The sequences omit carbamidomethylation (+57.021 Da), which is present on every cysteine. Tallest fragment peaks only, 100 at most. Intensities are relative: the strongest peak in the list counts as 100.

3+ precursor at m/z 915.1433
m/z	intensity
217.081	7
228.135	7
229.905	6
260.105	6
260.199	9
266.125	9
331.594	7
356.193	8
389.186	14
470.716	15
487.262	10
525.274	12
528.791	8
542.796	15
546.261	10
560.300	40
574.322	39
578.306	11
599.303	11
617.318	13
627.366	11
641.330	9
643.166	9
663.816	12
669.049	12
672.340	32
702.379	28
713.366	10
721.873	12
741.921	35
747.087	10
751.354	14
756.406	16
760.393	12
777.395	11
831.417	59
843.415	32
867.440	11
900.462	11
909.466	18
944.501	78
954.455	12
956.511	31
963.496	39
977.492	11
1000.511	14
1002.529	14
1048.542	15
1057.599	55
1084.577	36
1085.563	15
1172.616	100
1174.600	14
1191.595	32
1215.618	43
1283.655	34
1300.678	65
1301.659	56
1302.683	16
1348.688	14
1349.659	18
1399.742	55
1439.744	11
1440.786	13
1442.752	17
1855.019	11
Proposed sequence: RVNKEESLQMQVQDILEQNEALK as its M+1 isotope
Conf.: 90%
Mods: none | Elemental formula: C115H196N34O41S | Monoisotopic mass: 2741.4018 Da | Explained intensity: 59% | Backbone bonds with an ion: 14 of 22 | Protein: Kinectin (KTN1, Q86UP2) | Position in protein: 560-582
Ions assigned:
- ES internal, 217.081
- QV internal, 228.135
- QM internal, 260.105
- y(2), 260.199
- QVQ internal, 356.193
- b(9)(2+), 542.796
- y(5), 574.322
- y(10)-NH3(2+), 578.306
- b(10)-H2O(2+), 599.303
- b(5), 627.366
- b(11)-NH3(2+), 663.816
- b(11)(2+), 672.340
- y(6), 702.379
- b(12)-NH3(2+), 713.366
- b(12)(2+), 721.873
- b(6), 756.406
- b(13)-NH3(2+), 777.395
- y(7), 831.417
- b(14)(2+), 843.415
- y(8), 944.501
- b(8), 956.511
- y(9), 1057.599
- b(9), 1084.577
- y(10), 1172.616
- b(10), 1215.618
- y(11)-NH3, 1283.655
- y(11), 1300.678
- y(12), 1399.742
- b(12), 1442.752

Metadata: The sample was taken from Homo sapiens. Experimental condition: strain: U2OS; treatment: hydroxyurea; time: 24 h; extract: His10-SUMO-2 conjugate purification (denaturing). Proteolytic enzyme: trypsin. Ion dissociation was performed by HCD.